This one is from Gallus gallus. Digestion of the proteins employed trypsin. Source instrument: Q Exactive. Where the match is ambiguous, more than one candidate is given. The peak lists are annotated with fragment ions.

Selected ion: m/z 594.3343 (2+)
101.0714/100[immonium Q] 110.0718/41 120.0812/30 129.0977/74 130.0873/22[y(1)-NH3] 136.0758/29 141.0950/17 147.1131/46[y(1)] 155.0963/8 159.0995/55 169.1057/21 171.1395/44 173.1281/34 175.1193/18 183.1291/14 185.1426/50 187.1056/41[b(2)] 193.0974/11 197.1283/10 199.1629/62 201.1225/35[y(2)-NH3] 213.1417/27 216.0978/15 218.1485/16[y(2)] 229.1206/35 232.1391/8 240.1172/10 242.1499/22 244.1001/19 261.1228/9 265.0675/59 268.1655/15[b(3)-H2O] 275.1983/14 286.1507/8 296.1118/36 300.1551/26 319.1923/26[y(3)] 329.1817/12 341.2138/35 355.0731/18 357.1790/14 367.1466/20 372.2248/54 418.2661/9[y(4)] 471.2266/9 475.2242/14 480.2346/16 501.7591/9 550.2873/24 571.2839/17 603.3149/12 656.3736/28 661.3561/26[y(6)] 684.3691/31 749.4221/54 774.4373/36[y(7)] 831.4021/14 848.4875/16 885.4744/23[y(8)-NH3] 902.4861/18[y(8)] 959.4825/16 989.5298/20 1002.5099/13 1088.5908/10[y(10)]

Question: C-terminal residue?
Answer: Lysine [K].

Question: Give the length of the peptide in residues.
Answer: 11 amino acid residues.

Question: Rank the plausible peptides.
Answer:
- VSVQLDQVTAK (firm)

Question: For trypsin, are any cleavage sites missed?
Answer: Count: 0.

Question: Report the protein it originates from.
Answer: Early endosome antigen 1 (EEA1, A0A8V0YKN1), residues 725 to 735.

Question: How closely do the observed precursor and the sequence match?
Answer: The m/z calculates to 594.3352, so the error is -1.4 ppm.